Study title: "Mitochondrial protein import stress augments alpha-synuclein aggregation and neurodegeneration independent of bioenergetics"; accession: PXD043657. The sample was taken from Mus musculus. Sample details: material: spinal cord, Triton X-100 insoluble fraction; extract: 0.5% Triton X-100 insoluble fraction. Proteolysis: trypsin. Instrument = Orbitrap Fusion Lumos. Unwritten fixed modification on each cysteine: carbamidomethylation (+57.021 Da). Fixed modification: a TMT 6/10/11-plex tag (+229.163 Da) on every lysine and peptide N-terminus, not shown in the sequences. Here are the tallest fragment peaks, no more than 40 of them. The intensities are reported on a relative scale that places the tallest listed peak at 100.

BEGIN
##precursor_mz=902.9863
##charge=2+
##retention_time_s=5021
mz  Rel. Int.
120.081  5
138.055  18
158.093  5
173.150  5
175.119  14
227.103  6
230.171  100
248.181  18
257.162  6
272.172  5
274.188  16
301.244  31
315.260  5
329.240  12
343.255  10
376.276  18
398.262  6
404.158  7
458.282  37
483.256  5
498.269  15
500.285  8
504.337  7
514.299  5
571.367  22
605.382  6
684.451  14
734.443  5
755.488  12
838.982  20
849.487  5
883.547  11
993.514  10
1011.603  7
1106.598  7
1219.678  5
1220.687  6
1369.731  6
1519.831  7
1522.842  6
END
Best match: LDLIAQQM[Oxidation]M[Oxidation]PEVR
Reliability: 0.99
Also possible: none found
Mods: oxidation on M8 and oxidation on M9 | Elemental formula: C74[13C]4H134N19[15N]O24S2 | Precursor error: +8.6 ppm | Explained intensity: 54% | Bonds covered: 10 of 12 | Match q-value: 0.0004 | Protein: V-type proton ATPase subunit E 1 (Atp6v1e1, P50518) | Position in protein: 200-212 | Species: Mus musculus | Neutral mass: 1803.958 Da | Order not shown by the fragments: P10-E11
Fragment ions: [(175.119, "y1"), (274.188, "y2"), (500.285, "y4"), (343.255, "b1"), (458.282, "b2"), (571.367, "b3"), (684.451, "b4"), (755.488, "b5"), (883.547, "b6"), (1011.603, "b7"), (158.093, "y1-NH3"), (257.162, "y2-NH3"), (483.256, "y4-NH3"), (315.260, "a1"), (404.158, "int QQM[Oxidation]"), (230.171, "cleaved tag")]